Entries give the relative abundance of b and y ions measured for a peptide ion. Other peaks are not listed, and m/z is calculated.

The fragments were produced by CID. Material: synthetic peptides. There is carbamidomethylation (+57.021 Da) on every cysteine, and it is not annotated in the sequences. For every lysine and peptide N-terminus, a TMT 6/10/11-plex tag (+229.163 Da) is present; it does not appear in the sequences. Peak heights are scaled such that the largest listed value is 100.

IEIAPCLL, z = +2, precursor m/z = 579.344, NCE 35
245.186   5 y2
343.254   3 b1
405.217   1 y3
472.297   7 b2
502.269   91 y4
573.307   9 y5
585.381   4 b3
656.418   100 b4
686.391   1 y6
913.501   23 b6
1026.586   3 b7

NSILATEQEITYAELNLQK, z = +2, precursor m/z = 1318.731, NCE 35
376.276   14 y1
431.245   31 b2
504.334   28 y2
544.329   61 b3
617.418   28 y3
657.413   89 b4
711.414   3 y10^2
728.450   78 b5
731.461   50 y4
829.498   42 b6
844.545   69 y5
958.541   56 b7
973.588   56 y6
1044.625   94 y7
1047.070   19 y16^2
1086.599   47 b8
1207.688   81 y8
1215.642   100 b9
1308.736   14 y9
1328.726   56 b10
1421.820   53 y10
1429.774   36 b11
1550.863   33 y11
1592.837   11 b12
1663.874   33 b13
1678.921   31 y12
1792.917   19 b14
1807.964   19 y13
1906.001   14 b15
1909.012   31 y14
1980.049   25 y15

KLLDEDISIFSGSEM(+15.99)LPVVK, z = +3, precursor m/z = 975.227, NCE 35
376.276   16 y1
464.815   10 b4^2
466.296   2 y6^2
475.344   10 y2
529.337   2 b5^2
574.413   2 y3
586.850   15 b6^2
587.428   1 b1
602.844   1 y9^2
643.392   5 b7^2
646.360   5 y10^2
671.465   100 y4
686.908   13 b8^2
700.512   2 b2
719.894   5 y11^2
743.450   17 b9^2
784.549   16 y5
816.984   33 b10^2
860.500   28 b11^2
889.011   9 b12^2
928.623   4 b4
931.585   16 y6
932.527   19 b13^2
934.008   1 y15^2
997.048   12 b14^2
1057.666   2 b5
1060.627   7 y7
1070.566   53 b15^2
1127.108   77 b16^2
1147.659   6 y8
1172.693   3 b6
1175.634   3 b17^2
1204.681   13 y9
1225.169   17 b18^2
1274.703   36 b19^2
1285.777   5 b7
1291.713   13 y10
1372.809   3 b8
1438.781   9 y11
1485.893   7 b9
1632.961   4 b10
1638.897   1 y13
1719.993   2 b11
1864.047   1 b13
1993.089   1 b14
1996.051   2 y16

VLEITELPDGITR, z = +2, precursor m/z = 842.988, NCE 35
276.167   2 y2
329.239   22 b1
329.680   2 y6^2
442.323   17 b2
446.272   100 y4
561.299   2 y5
571.365   57 b3
658.352   28 y6
684.449   30 b4
771.436   47 y7
785.497   19 b5
900.479   11 y8
914.540   58 b6
1001.526   34 y9
1027.624   68 b7
1114.610   32 y10
1124.676   1 b8
1239.703   56 b9
1243.653   21 y11
1296.725   3 b10
1356.737   37 y12
1409.809   2 b11
1510.857   3 b12

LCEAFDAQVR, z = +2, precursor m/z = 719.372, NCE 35
274.187   1 y2
343.254   8 b1
402.246   1 y3
473.283   90 y4
503.285   6 b2
588.310   3 y5
632.328   19 b3
703.365   14 b4
735.378   4 y6
806.416   16 y7
850.433   9 b5
935.458   6 y8
965.460   100 b6
1036.497   8 b7
1095.489   19 y9
1164.556   12 b8
1263.624   8 b9

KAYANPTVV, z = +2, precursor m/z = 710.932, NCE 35
415.255   5 y4
446.786   3 b4^2
503.808   25 b5^2
529.298   1 y5
552.334   7 b6^2
587.428   3 b1
602.858   82 b7^2
652.392   100 b8^2
658.465   2 b2
821.529   2 b3
892.566   5 b4
1006.609   19 b5
1204.709   1 b7

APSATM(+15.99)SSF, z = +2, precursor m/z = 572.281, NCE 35
253.118   25 y2
301.207   50 b1
340.150   33 y3
485.292   17 b3
487.186   25 y4
556.329   58 b4
588.233   33 y5
657.377   33 b5
659.271   8 y6
804.412   100 b6
843.355   67 y8
891.444   58 b7
978.476   17 b8

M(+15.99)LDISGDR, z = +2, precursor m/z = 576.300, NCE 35
175.119   14 y1
347.167   2 y3
377.206   5 b1
434.199   3 y4
490.290   2 b2
547.283   100 y5
605.317   61 b3
662.310   3 y6
718.401   6 b4
775.394   7 y7
805.433   4 b5
862.454   1 b6
977.481   31 b7

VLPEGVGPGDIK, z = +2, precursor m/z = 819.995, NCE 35
329.239   34 b1
376.276   17 y1
442.323   54 b2
489.360   96 y2
539.375   1 b3
599.337   7 y10^2
604.387   3 y3
655.880   15 y11^2
661.408   4 y4
668.418   22 b4
725.440   19 b5
758.461   19 y5
815.482   3 y6
824.508   6 b6
881.529   12 b7
914.551   5 y7
971.572   28 y8
1035.604   1 b9
1100.615   4 y9
1150.631   69 b10
1197.668   100 y10
1263.715   8 b11
1310.752   20 y11

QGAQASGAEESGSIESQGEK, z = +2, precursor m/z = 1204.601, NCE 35
358.229   8 b1
376.276   21 y1
415.250   13 b2
486.287   23 b3
505.318   8 y2
562.340   42 y3
614.346   63 b4
685.383   43 b5
690.398   18 y4
754.867   4 y12^2
772.415   36 b6
777.430   100 y5
818.897   1 y14^2
829.437   22 b7
900.474   42 b8
906.473   56 y6
961.961   1 y17^2
997.479   1 y18^2
1019.557   24 y7
1029.516   71 b9
1106.589   25 y8
1158.559   66 b10
1163.611   45 y9
1245.591   25 b11
1250.643   71 y10
1302.612   11 b12
1379.685   44 y11
1389.644   23 b13
1502.728   21 b14
1508.728   22 y12
1579.765   14 y13
1631.771   52 b15
1636.786   47 y14
1718.803   12 b16
1723.818   43 y15
1794.855   25 y16
1846.862   14 b17
1903.883   7 b18
1922.914   8 y17
1993.951   4 y18

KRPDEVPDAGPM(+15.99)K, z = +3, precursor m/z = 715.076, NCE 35
310.686   1 y3^2
372.268   2 b2^2
376.276   4 y1
478.308   57 b4^2
480.755   3 y7^2
542.829   19 b5^2
587.428   1 b1
592.364   16 b6^2
594.810   1 y9^2
620.364   4 y3
677.385   4 y4
698.403   100 b8^2
700.850   5 y11^2
733.922   8 b9^2
748.422   35 y5
762.433   7 b10^2
810.959   1 b11^2
884.477   3 b12^2
955.609   1 b4
960.502   8 y7
1059.571   4 y8
1084.651   2 b5
1183.720   4 b6
1188.613   7 y9

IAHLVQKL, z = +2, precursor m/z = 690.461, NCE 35
343.254   39 b1
358.747   1 y4^2
414.291   39 b2
415.289   6 y5^2
446.284   6 b6^2
483.819   3 y6^2
489.360   23 y2
519.337   10 y7^2
551.350   37 b3
617.418   41 y3
624.913   100 b7^2
664.434   42 b4
716.487   54 y4
763.503   29 b5
829.571   45 y5
891.561   15 b6
966.630   51 y6
1037.667   59 y7

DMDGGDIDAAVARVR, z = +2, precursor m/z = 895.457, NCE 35
274.187   1 y2
345.197   12 b1
371.738   10 y7^2
429.251   1 y8^2
476.238   5 b2
485.793   9 y9^2
501.326   2 y4
591.265   90 b3
600.394   39 y5
648.286   2 b4
657.842   2 y13^2
671.431   4 y6
705.307   5 b5
723.362   100 y14^2
742.468   100 y7
758.867   5 b13^2
808.401   17 b14^2
820.334   75 b6
857.495   6 y8
933.419   4 b7
970.579   52 y9
1048.445   86 b8
1085.606   2 y10
1119.483   4 b9
1142.628   1 y11
1190.520   3 b10
1199.649   56 y12
1289.588   3 b11
1314.676   2 y13
1360.625   2 b12
1445.717   5 y14
1516.726   2 b13
1615.795   4 b14